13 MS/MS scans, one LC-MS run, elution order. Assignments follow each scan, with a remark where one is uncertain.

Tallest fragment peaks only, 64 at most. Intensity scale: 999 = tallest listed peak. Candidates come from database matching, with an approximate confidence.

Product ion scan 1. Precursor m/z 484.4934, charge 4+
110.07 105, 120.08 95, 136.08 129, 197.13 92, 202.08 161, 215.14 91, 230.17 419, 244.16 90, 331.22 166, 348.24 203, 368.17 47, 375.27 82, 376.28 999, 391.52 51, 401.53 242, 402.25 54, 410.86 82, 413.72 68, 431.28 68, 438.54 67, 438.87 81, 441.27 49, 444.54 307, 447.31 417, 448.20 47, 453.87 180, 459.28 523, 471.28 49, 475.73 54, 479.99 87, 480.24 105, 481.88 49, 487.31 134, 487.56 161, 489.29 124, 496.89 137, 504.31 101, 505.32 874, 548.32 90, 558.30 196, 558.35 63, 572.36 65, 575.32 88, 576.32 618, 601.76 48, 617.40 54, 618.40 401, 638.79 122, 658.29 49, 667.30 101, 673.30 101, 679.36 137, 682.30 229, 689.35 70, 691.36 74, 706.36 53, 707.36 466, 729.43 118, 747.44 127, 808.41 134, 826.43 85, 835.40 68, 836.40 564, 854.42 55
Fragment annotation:
376.28: y1 +K[+229.1629]
447.31: y2 +A
638.79: y9^2+
682.30: y10^2+ +S
331.22: b1 +[+229.1629]-T
459.28: b2 +Q
572.36: b3 +I
558.35: y3-H2O
601.76: y8-NH3^2+
673.30: y10-H2O^2+
441.27: b2-H2O
431.28: a2
479.99: prec-H2O^4+
480.24: prec-NH3^4+
120.08: immonium F
230.17: whole tag
Suggested sequence: [+229.1629]-TQISGNFSQEEAK[+229.1629], carrying a calcium ion in place of two protons (+37.947 Da) at an undetermined site
Match confidence: 90%
Precursor neutral mass: 1933.944 Da

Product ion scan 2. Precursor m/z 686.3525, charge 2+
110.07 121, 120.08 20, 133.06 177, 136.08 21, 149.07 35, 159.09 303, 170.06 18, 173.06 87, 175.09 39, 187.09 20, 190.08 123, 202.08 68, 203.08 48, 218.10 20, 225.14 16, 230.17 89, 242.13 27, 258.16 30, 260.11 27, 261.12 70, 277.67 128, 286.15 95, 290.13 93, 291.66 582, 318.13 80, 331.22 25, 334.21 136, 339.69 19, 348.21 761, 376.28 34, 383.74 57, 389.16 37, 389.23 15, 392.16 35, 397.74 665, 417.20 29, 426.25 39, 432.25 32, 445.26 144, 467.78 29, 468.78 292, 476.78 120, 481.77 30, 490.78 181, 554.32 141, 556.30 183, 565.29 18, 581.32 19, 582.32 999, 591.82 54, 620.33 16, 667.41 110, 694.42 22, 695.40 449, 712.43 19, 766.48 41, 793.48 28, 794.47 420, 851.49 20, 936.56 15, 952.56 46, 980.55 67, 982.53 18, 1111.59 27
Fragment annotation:
133.06: y1 +N
190.08: y2 +G
261.12: y3 +A
392.16: y4 +M
331.22: b1 +[+229.1629]-T
445.26: b2 +N
582.32: b3 +H
695.40: b4 +I
794.47: b5 +V
397.74: b5^2+
980.55: b6 +W
490.78: b6^2+
1111.59: b7 +M
556.30: b7^2+
591.82: b8^2+ +A
620.33: b9^2+ +G
173.06: y2-NH3
565.29: b3-NH3
389.23: b5-NH3^2+
481.77: b6-H2O^2+
554.32: a3
667.41: a4
766.48: a5
952.56: a6
175.09: internal-MA-CO
203.08: internal-MA
258.16: internal-VW-CO
260.11: internal-MAG
286.15: internal-VW
290.13: internal-WM-CO
318.13: internal-WM
389.16: internal-WMA
417.20: internal-VWM
110.07: immonium H
159.09: immonium W
230.17: whole tag
Suggested sequence: [+229.1629]-TNHIVWMAGN
Match confidence: 99%
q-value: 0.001
Precursor neutral mass: 1370.690 Da
Residues the ladder does not order: none

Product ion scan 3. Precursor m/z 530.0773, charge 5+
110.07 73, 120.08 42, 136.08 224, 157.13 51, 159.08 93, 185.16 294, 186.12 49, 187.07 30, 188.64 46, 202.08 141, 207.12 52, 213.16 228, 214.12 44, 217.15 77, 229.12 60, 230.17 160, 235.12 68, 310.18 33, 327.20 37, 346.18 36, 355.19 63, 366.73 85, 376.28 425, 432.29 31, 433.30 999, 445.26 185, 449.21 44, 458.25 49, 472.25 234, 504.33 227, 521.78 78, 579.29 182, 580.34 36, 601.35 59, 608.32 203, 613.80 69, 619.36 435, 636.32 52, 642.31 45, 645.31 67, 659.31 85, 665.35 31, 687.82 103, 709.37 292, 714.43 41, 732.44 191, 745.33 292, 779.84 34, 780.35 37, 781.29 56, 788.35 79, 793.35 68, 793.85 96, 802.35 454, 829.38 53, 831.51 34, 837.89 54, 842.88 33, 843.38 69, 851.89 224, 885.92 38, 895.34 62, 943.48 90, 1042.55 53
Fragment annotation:
376.28: y1 +K[+229.1629]
188.64: y1^2+
433.30: y2 +G
217.15: y2^2+
504.33: y3 +A
619.36: y4 +N[+0.9840]
310.18: y4^2+
732.44: y5 +L
366.73: y5^2+
831.51: y6 +V
445.26: b2 +[+229.1629]-TN
608.32: b3 +Y
709.37: b4 +T
943.48: b6 +PH
472.25: b6^2+
1042.55: b7 +V
521.78: b7^2+
579.29: b8^2+ +D
659.31: b9^2+ +C[+57.0215]
687.82: b10^2+ +G
745.33: b11^2+ +D
802.35: b12^2+ +N
851.89: b13^2+ +V
601.35: y4-H2O
793.35: b12-H2O^2+
793.85: b12-NH3^2+
842.88: b13-H2O^2+
843.38: b13-NH3^2+
159.08: internal-N[+0.9840]A-CO
185.16: internal-VI-CO
186.12: internal-NV-CO
187.07: internal-N[+0.9840]A
207.12: internal-PH-CO
213.16: internal-VI
214.12: internal-NV
229.12: internal-LN[+0.9840]
235.12: internal-PH
327.20: internal-NVI
449.21: internal-PHVD
110.07: immonium H
136.08: immonium Y
230.17: whole tag
Suggested sequence: [+229.1629]-TNYTPHVDC[+57.0215]GDNVIVLN[+0.9840]AGK[+229.1629]
Match confidence: 99%
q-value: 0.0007
Precursor neutral mass: 2645.350 Da
Residues the ladder does not order: T1-N2, P5-H6

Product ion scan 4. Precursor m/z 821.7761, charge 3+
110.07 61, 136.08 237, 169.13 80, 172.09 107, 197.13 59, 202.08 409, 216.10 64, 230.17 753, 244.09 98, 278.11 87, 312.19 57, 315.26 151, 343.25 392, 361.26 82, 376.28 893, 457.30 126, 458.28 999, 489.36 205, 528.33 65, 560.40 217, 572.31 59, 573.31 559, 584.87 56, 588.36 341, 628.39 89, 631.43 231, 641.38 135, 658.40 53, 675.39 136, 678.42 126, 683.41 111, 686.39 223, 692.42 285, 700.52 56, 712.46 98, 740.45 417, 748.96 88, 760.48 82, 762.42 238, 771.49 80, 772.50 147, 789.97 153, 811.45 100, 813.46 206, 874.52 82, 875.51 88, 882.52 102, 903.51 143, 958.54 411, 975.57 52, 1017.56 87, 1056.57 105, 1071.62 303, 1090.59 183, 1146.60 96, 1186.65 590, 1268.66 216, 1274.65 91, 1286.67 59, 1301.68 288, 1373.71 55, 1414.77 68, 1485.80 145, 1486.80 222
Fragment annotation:
376.28: y1 +K[+229.1629]
489.36: y2 +L
560.40: y3 +A
631.43: y4 +A
760.48: y5 +Q[+0.9840]
874.52: y6 +N
975.57: y7 +T
1090.59: y8 +N[+0.9840]
343.25: b1 +[+229.1629]-I
457.30: b2 +N
641.38: b4 +PS
740.45: b5 +V
903.51: b6 +Y
1017.56: b7 +N
1146.60: b8 +E
1274.65: b9 +Q
958.54: y7-NH3
315.26: a1
712.46: a5
136.08: immonium Y
230.17: whole tag
Suggested sequence: [+229.1629]-INPSVYNEQVN[+0.9840]TNQ[+0.9840]AALK[+229.1629]
Match confidence: 90%
Competing matches: [+229.1629]-INPSVYNEQVN[+0.9840]TN[+0.9840]QAALK[+229.1629] - 5%
Positional isomers that this scan does not fully resolve.
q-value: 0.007
Precursor neutral mass: 2462.306 Da
Residues the ladder does not order: P3-S4

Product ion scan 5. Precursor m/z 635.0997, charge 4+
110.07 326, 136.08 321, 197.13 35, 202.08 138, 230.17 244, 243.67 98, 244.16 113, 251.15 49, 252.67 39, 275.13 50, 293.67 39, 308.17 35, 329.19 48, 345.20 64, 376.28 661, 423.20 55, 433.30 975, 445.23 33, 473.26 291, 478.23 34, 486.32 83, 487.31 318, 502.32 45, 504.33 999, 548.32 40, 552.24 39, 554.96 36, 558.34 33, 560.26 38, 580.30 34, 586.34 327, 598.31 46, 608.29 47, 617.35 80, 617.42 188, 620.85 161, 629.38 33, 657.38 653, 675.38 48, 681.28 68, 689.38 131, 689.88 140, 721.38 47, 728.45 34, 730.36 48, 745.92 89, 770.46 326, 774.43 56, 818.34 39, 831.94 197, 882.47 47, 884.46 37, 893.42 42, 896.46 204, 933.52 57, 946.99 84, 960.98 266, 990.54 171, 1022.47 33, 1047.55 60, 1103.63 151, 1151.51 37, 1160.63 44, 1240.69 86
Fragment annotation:
376.28: y1 +K[+229.1629]
504.33: y2 +Q
252.67: y2^2+
617.42: y3 +I
1047.55: y7
1160.63: y8 +L
884.46: y13^2+
345.20: b1 +[+229.1629]-N[+0.9840]
473.26: b2 +Q
586.34: b3 +L
657.38: b4 +A
770.46: b5 +I
933.52: b6 +Y
990.54: b7 +G
1103.63: b8 +I
1240.69: b9 +H
620.85: b9^2+
689.38: b10^2+ +H
745.92: b11^2+ +L
774.43: b12^2+ +G
831.94: b13^2+ +D
554.96: b13^3+
896.46: b14^2+ +E
960.98: b15^2+ +E
721.38: b17^3+ +IQ
486.32: y2-H2O
487.31: y2-NH3
244.16: y2-NH3^2+
728.45: y4-H2O
558.34: a3
629.38: a4
251.15: internal-IH
275.13: internal-HH
308.17: internal-GIH
423.20: internal-HLGD
445.23: internal-GIHH
110.07: immonium H
136.08: immonium Y
230.17: whole tag
689.88: b10^2+ isotope
Suggested sequence: [+229.1629]-N[+0.9840]QLAIYGIHHLGDEEIQK[+229.1629]
Match confidence: 98%
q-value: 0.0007
Precursor neutral mass: 2536.370 Da
Residues the ladder does not order: none

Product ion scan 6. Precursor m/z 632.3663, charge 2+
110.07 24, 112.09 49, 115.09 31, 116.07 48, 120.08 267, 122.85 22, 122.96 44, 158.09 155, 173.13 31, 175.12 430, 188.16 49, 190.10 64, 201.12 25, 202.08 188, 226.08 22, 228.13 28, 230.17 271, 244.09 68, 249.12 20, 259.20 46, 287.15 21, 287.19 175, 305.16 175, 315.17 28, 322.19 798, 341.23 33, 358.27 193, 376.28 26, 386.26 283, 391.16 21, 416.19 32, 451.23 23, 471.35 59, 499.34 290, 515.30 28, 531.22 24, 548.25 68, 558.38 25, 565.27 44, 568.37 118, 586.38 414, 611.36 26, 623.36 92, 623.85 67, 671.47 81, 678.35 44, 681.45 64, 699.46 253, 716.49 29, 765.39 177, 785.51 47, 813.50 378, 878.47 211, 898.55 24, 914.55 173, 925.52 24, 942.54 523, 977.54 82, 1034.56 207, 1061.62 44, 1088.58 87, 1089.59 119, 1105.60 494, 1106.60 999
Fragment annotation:
175.12: y1 +R
322.19: y2 +F
451.23: y3 +E
565.27: y4 +N
678.35: y5 +L
765.39: y6 +S
878.47: y7 +I
977.54: y8 +V
287.19: b1 +[+229.1629]-G
386.26: b2 +V
499.34: b3 +I
586.38: b4 +S
699.46: b5 +L
813.50: b6 +N
942.54: b7 +E
158.09: y1-NH3
305.16: y2-NH3
548.25: y4-NH3
568.37: b4-H2O
681.45: b5-H2O
925.52: b7-NH3
259.20: a1
358.27: a2
471.35: a3
558.38: a4
671.47: a5
785.51: a6
914.55: a7
623.36: prec-H2O^2+
623.85: prec-NH3^2+
173.13: internal-IS-CO
201.12: internal-IS
226.08: internal-NE-H2O
228.13: internal-LN
244.09: internal-NE
315.17: internal-SLN
391.16: internal-NEF
112.09: immonium R-NH3
120.08: immonium F
230.17: whole tag
Suggested sequence: [+229.1629]-GVISLNEFR
Match confidence: 99%
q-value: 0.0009
Precursor neutral mass: 1262.718 Da
Residues the ladder does not order: none

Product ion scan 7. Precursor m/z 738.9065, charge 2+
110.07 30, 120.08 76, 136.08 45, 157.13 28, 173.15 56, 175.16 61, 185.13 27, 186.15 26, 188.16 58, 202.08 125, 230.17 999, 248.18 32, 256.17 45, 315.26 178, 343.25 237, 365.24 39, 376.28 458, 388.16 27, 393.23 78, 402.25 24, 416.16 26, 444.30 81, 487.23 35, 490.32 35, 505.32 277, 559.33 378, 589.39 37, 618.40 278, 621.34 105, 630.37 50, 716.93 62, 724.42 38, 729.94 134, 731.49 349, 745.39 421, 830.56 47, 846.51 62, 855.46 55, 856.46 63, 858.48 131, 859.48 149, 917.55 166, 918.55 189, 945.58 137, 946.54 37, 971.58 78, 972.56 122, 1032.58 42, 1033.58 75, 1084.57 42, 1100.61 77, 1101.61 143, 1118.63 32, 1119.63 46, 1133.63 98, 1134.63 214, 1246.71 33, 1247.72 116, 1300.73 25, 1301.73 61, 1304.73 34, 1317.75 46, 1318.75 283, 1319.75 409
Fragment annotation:
376.28: y1 +K[+229.1629]
724.42: y5
855.46: y6 +M
393.23: b1 +[+229.1629]-Y
621.34: b3 +LD
365.24: a1
120.08: immonium F
136.08: immonium Y
230.17: whole tag
856.46: y6 isotope
Suggested sequence: [+229.1629]-YLDMGSGFK[+229.1629] at M+1
Match confidence: 30%
Competing matches: something else - 70%
Precursor neutral mass: 1475.798 Da (M+1 peak)

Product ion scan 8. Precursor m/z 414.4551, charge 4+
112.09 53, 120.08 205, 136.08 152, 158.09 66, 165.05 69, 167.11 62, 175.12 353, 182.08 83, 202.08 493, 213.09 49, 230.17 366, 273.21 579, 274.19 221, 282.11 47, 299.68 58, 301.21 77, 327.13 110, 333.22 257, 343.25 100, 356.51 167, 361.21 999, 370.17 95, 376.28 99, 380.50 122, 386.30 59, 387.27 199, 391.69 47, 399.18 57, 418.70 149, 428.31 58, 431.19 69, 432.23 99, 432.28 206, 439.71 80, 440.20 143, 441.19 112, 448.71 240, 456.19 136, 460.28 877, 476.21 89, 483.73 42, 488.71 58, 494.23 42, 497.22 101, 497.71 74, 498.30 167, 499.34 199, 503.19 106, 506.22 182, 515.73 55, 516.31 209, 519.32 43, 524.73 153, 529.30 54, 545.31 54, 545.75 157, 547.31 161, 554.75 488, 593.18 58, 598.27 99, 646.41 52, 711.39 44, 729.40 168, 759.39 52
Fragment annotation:
175.12: y1 +R
274.19: y2 +V
387.27: y3 +L
516.31: y4 +E
391.69: y6^2+ +LD[+37.9469]
448.71: y7^2+ +N
506.22: y8^2+ +D
554.75: y9^2+ +P
598.27: y10^2+ +S
361.21: b1 +[+229.1629]-M
460.28: b2 +V
547.31: b3 +S
759.39: b5 +PD
158.09: y1-NH3
498.30: y4-H2O
439.71: y7-H2O^2+
440.20: y7-NH3^2+
497.22: y8-H2O^2+
497.71: y8-NH3^2+
545.75: y9-H2O^2+
529.30: b3-H2O
333.22: a1
432.28: a2
519.32: a3
213.09: internal-PD
327.13: internal-PDN
593.18: internal-PDNLD[+37.9469]
112.09: immonium R-NH3
230.17: whole tag
Suggested sequence: [+229.1629]-MVSPDNLDELVR with a calcium ion in place of two protons (+37.947 Da); the site is not settled
Match confidence: 90%
Precursor neutral mass: 1653.791 Da

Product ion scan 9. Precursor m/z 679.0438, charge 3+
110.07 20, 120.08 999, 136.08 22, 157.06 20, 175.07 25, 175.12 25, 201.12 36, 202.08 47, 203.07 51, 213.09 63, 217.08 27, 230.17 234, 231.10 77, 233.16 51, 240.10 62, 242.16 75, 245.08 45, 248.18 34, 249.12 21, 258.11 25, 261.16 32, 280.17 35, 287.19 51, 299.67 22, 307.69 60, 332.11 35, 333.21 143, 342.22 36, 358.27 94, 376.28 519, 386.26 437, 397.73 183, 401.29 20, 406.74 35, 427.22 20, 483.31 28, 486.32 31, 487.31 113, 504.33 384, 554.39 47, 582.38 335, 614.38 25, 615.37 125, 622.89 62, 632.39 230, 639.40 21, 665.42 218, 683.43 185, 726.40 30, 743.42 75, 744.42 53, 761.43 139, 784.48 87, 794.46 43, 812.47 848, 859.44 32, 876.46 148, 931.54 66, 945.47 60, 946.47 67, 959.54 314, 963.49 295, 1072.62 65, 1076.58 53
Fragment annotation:
376.28: y1 +K[+229.1629]
504.33: y2 +Q
632.39: y3 +Q
761.43: y4 +E
876.46: y5 +D
963.49: y6 +S
1076.58: y7 +L
287.19: b1 +[+229.1629]-G
386.26: b2 +V
483.31: b3 +P
582.38: b4 +V
683.43: b5 +T
812.47: b6 +E
959.54: b7 +F
1072.62: b8 +L
486.32: y2-H2O
487.31: y2-NH3
614.38: y3-H2O
615.37: y3-NH3
743.42: y4-H2O
859.44: y5-NH3
946.47: y6-NH3
665.42: b5-H2O
794.46: b6-H2O
358.27: a2
554.39: a4
784.48: a6
931.54: a7
175.07: internal-SD-CO
201.12: internal-VT
203.07: internal-SD
213.09: internal-TE-H2O
217.08: internal-DE-CO
231.10: internal-TE
233.16: internal-FL-CO
240.10: internal-EQ-H2O
245.08: internal-DE
258.11: internal-EQ
261.16: internal-FL
332.11: internal-SDE
427.22: internal-PVTE
120.08: immonium F
230.17: whole tag
Suggested sequence: [+229.1629]-GVPVTEFLSDEQQK[+229.1629]
Match confidence: 99%
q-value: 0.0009
Precursor neutral mass: 2034.110 Da
Residues the ladder does not order: none

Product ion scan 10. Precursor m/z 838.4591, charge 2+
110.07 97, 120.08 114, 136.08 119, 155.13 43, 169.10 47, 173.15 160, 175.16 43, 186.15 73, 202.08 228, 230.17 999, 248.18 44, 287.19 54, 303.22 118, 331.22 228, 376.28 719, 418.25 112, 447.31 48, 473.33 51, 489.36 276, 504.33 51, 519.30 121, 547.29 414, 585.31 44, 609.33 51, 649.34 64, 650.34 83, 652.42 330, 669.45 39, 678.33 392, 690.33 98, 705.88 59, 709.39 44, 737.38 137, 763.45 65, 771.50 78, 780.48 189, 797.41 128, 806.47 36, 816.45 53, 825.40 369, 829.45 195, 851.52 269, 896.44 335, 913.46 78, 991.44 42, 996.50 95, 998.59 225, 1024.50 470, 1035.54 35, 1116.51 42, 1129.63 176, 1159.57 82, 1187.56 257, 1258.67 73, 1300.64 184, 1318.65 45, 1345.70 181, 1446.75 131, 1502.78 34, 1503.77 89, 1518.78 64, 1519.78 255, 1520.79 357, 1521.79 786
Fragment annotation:
376.28: y1 +K[+229.1629]
489.36: y2 +L
652.42: y3 +Y
780.48: y4 +Q
851.52: y5 +A
998.59: y6 +F
1129.63: y7 +M
1258.67: y8 +E
1345.70: y9 +S
331.22: b1 +[+229.1629]-T
418.25: b2 +S
547.29: b3 +E
678.33: b4 +M
825.40: b5 +F
896.44: b6 +A
1024.50: b7 +Q
1187.56: b8 +Y
1300.64: b9 +L
763.45: y4-NH3
303.22: a1
519.30: a3
650.34: a4
797.41: a5
996.50: a7
1159.57: a8
829.45: prec-H2O^2+
120.08: immonium F
136.08: immonium Y
230.17: whole tag
Suggested sequence: [+229.1629]-TSEMFAQYLK[+229.1629]
Match confidence: 99%
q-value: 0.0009
Precursor neutral mass: 1674.904 Da
Residues the ladder does not order: none

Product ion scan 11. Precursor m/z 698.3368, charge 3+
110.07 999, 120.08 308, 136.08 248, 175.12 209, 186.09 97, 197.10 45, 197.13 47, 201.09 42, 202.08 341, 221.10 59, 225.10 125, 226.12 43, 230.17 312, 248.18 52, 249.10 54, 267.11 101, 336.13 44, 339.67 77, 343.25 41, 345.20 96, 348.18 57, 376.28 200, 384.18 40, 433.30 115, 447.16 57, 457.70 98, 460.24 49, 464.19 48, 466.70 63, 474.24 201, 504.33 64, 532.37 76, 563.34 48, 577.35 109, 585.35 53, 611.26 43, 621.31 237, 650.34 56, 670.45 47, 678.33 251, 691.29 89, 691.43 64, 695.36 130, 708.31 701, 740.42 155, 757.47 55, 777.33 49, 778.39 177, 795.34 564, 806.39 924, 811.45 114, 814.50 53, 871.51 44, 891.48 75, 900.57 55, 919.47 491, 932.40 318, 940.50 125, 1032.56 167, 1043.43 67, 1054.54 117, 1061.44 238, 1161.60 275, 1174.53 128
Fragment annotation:
175.12: y1 +R
464.19: y3 +C[+57.0215]E
611.26: y4 +F
708.31: y5 +P
795.34: y6 +S
932.40: y7 +H
466.70: y7^2+
1061.44: y8 +E
1174.53: y9 +L
345.20: b1 +[+229.1629]-N[+0.9840]
474.24: b2 +E
621.31: b3 +F
678.33: b4 +G
806.39: b5 +Q
919.47: b6 +L
1032.56: b7 +L
1161.60: b8 +E
447.16: y3-NH3
691.29: y5-NH3
777.33: y6-H2O
457.70: y7-H2O^2+
1043.43: y8-H2O
650.34: a4
778.39: a5
891.48: a6
186.09: internal-GQ
197.10: internal-HS-CO
225.10: internal-HS
249.10: internal-EH-H2O
267.11: internal-EH
110.07: immonium H
120.08: immonium F
230.17: whole tag
Suggested sequence: [+229.1629]-N[+0.9840]EFGQLLEHSPFC[+57.0215]ER
Match confidence: 99%
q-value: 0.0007
Precursor neutral mass: 2091.989 Da
Residues the ladder does not order: C13-E14

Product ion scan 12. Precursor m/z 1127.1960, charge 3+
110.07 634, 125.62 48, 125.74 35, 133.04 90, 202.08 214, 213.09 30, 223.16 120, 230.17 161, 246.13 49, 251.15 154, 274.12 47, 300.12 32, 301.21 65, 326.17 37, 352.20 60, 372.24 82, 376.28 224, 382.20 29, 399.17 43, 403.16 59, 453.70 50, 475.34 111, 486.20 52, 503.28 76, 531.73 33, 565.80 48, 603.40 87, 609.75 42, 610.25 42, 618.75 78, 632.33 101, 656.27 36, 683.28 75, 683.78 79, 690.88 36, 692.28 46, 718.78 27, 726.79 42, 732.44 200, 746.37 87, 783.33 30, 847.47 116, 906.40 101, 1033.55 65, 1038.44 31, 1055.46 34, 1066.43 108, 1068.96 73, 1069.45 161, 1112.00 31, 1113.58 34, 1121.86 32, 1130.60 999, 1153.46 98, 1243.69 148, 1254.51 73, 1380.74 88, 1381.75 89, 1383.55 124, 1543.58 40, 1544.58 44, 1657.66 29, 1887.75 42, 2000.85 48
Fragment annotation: no ion series assigned
Suggested sequence: unassigned
Precursor neutral mass: 3378.566 Da

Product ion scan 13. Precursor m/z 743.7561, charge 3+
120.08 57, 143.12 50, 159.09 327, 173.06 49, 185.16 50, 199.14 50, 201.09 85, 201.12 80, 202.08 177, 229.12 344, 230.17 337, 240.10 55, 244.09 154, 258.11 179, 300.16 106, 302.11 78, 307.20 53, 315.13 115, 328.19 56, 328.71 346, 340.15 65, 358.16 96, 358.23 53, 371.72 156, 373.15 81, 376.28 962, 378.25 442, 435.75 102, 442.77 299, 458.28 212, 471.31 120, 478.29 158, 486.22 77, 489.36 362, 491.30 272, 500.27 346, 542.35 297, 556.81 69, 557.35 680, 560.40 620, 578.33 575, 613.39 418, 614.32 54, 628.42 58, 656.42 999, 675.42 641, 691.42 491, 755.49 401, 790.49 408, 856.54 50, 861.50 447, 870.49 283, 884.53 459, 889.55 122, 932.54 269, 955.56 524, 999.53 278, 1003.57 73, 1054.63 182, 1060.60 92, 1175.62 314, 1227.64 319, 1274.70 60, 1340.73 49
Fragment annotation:
376.28: y1 +K[+229.1629]
491.30: y2 +D
578.33: y3 +S
691.42: y4 +I
790.49: y5 +V
889.55: y6 +V
358.23: b1 +[+229.1629]-Q
471.31: b2 +I
542.35: b3 +A
613.39: b4 +A
870.49: b6 +EQ
999.53: b7 +E
1227.64: b9 +LD
1340.73: b10 +L
328.19: internal-DLV
340.15: internal-ELD-H2O
358.16: internal-ELD
486.22: internal-QELD
230.17: whole tag
Suggested sequence: [+229.1629]-QIAAEQELDLVVISDK[+229.1629]
Match confidence: 90%
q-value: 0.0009
Precursor neutral mass: 2228.246 Da
Residues the ladder does not order: E5-Q6, L8-D9

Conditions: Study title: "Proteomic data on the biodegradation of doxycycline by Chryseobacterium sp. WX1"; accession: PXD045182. Source species: Chryseobacterium sp. P567. Proteolytic enzyme: trypsin. Which instrument and fragmentation? Orbitrap Exploris 480 and HCD.